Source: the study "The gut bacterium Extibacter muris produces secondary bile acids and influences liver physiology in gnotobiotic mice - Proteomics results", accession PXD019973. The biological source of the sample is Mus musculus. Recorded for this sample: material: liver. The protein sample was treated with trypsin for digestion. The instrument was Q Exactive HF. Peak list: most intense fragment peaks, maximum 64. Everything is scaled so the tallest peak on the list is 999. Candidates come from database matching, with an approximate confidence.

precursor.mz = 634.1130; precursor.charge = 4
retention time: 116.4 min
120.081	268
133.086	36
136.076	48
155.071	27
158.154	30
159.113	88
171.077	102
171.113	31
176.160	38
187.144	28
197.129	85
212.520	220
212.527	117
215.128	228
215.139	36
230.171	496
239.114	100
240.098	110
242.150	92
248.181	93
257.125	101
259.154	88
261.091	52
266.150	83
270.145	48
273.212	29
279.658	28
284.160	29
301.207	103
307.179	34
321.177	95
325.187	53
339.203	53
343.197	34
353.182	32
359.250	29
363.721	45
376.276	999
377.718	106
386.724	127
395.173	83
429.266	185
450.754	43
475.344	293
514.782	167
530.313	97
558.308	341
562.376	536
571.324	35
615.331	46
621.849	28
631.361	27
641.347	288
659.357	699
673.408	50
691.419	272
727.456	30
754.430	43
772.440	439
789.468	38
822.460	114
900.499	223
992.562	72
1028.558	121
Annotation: 376.276 (y1), 475.344 (y2), 562.376 (y3), 691.419 (y4), 822.460 (y5), 992.562 (y7), 301.207 (b1), 429.266 (b2), 558.308 (b3), 659.357 (b4), 772.440 (b5), 900.499 (b6), 1028.558 (b7), 359.250 (y1-NH3), 673.408 (y4-H2O), 641.347 (b4-H2O), 754.430 (b5-H2O), 273.212 (a1), 530.313 (a3), 631.361 (a4), 171.113 (internal-LG), 187.144 (internal-TL-CO), 197.129 (internal-TL-H2O), 215.139 (internal-TL), 242.150 (internal-LQ), 257.125 (internal-QQ), 261.091 (internal-ME), 325.187 (internal-TLQ-H2O), 343.197 (internal-TLQ), 230.171 (cleaved tag)
Ranked matches:
* (tmt)-AQETLQQLTSVLGLMESVK(tmt), probability 99%
PTMs: a TMT 6/10/11-plex tag on the N-terminus and a TMT 6/10/11-plex tag on K19 | Theoretical neutral mass: 2532.4239 Da | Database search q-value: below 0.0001 | Residues the ladder does not order: L8-L12, G13-L14